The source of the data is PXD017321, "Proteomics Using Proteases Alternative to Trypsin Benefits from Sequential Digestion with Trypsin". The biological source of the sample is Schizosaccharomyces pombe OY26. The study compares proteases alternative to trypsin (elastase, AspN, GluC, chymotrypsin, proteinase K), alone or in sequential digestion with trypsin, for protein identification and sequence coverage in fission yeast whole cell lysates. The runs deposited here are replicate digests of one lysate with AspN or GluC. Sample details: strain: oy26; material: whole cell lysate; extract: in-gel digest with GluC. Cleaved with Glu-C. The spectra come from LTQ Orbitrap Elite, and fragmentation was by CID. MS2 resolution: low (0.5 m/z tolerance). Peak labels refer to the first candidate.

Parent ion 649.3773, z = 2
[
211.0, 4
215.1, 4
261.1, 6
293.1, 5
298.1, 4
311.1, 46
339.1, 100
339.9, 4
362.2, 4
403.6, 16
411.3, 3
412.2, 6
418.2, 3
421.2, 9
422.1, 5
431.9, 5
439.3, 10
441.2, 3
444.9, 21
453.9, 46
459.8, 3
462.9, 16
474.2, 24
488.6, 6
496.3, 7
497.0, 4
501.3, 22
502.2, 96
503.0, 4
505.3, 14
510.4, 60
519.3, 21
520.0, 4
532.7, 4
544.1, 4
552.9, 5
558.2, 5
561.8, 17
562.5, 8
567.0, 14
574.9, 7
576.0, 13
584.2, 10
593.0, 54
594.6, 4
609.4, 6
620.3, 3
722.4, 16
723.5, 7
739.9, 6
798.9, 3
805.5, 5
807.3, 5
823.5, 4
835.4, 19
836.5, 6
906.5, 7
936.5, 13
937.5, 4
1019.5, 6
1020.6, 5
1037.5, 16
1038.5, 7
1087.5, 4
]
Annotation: b_10-H2O++ (510.4) | y_11++ (593.0) | b_5-H2O (519.3) | b_8 (835.4) | b_7 (722.4) | b_10 (1037.5) | b_9 (936.5) | b_11++ (576.0) | b_7 isotope (723.5) | b_10 isotope (1038.5) | b_10-H2O (1019.5) | y_2 (261.1) | b_8 isotope (836.5) | y_5-H2O (558.2) | b_9 isotope (937.5) | b_2 (211.0) | y_10 (1087.5) | y_3 (362.2)
Best candidate: IPGRLGQLTTIE
Confidence in the match: 0.99
Alternatives: none close
Formula: C57H100N16O18; Monoisotopic mass: 1296.7402 Da; Mass error: -0.1 ppm; Share of listed intensity explained: 30%; Bonds covered: 7 of 11; Protein's organism: Schizosaccharomyces pombe